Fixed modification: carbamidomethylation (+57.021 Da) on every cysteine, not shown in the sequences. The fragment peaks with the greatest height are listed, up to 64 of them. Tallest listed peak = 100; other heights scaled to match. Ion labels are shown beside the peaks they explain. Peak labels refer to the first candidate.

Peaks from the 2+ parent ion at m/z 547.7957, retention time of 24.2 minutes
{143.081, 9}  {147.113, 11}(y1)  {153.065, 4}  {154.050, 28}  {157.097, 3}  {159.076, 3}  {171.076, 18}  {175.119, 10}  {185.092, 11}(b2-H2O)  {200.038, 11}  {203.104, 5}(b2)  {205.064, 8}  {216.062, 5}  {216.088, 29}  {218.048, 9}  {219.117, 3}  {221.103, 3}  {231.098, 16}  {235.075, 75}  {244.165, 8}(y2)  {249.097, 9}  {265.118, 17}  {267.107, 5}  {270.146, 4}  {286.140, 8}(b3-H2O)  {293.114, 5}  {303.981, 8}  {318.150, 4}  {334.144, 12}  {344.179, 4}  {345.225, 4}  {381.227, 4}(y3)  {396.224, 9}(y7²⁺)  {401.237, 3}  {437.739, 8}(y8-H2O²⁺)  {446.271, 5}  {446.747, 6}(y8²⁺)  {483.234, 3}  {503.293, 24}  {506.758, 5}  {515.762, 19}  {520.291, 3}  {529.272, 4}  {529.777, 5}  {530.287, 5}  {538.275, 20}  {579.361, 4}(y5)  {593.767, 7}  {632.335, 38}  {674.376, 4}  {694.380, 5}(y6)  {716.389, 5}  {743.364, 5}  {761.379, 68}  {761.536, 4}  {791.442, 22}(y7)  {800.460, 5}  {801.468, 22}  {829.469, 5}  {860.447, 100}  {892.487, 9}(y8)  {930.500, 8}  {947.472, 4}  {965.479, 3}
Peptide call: TTTPDVVHPK
Confidence in the match: high
Mods: none; Monoisotopic mass: 1093.5768 Da; Error: +0.1 ppm; Intensity explained: 14%; Bond coverage: 7 of 9; Source protein: Oxidation resistance protein 1 (OXR1, A5PKL1); Protein positions: 174-183; Measured neutral mass: 1093.577 Da; Stretches of unproven order: none

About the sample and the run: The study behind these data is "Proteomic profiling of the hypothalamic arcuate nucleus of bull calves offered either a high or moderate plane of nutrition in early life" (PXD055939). Origin (species): Bos taurus. Conditions of this sample: material: hypothalamic arcuate nucleus. Digestion was done with trypsin. The instrument was Q Exactive HF, and the fragmentation method was HCD.